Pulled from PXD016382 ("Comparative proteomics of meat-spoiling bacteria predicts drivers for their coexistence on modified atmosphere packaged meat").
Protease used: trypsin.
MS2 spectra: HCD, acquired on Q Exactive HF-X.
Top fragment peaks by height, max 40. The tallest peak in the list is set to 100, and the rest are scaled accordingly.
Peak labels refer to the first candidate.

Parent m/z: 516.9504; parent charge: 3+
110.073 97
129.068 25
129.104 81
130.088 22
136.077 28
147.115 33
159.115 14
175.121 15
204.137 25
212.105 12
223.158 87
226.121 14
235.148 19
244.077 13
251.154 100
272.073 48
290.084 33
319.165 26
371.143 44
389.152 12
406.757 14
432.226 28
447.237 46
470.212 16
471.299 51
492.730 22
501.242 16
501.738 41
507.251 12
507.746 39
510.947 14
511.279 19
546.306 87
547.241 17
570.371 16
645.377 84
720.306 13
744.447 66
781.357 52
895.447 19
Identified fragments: 147.12 -> y1 | 471.30 -> y4 | 570.37 -> y5 | 406.76 -> y7++ | 130.09 -> y1-NH3 | 720.31 -> b6-NH3 | 510.95 -> precursor-H2O+++ | 110.07 -> Imm-H | 511.28 -> precursor-H2O+++ isotope
First choice: QINHEDNKVPNLK
Reliability: 0.90
Modified residues: none
Chemical formula: C66H109N21O22
Theoretical neutral mass: 1547.8056 Da
Mass error: +15.3 ppm
Share of listed intensity explained: 20%
Backbone bonds with an ion: 4 of 12